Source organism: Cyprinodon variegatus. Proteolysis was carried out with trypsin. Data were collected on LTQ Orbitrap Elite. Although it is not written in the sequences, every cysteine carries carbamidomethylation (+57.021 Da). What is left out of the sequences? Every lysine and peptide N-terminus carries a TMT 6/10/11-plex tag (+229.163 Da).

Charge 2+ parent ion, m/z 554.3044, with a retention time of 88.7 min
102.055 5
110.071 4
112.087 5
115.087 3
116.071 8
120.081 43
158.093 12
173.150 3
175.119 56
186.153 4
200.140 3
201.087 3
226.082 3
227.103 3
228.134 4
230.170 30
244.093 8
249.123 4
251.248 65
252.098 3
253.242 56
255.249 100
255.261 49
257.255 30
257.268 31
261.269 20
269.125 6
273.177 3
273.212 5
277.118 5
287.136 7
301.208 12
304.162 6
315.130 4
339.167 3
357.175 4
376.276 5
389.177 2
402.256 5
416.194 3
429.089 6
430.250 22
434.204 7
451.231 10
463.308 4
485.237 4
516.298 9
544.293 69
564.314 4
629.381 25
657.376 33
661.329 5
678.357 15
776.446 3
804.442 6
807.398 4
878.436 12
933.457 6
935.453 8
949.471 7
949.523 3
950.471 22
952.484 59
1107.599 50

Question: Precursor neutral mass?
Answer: The neutral mass is 1106.594 Da, from (m/z − 1.00728) × 2.

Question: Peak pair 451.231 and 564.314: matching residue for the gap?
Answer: Observed 113.083, residue mass 113.084, matched to leucine or isoleucine (L/I).

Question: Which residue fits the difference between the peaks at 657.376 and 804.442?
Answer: The gap comes to 147.066. The residue that fits is phenylalanine (F), residue mass 147.068.

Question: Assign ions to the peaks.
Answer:
544.293: b3
175.119: y1
1107.599: parent
120.081: immonium F
657.376: b4
230.170: cleaved tag
629.381: a4
430.250: b2
678.357: y5
158.093: y1-17
301.208: b1
451.231: y3
516.298: a3
434.204: y3-17
287.136: y2-17
804.442: b5
304.162: y2
273.212: a1
402.256: a2
102.055: immonium E
661.329: y5-17
112.087: immonium R-17
807.398: y6
564.314: y4
357.175: internal-ENL
776.446: a5
339.167: internal-ENL-18

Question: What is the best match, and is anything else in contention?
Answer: AENLFER
Reliability: confident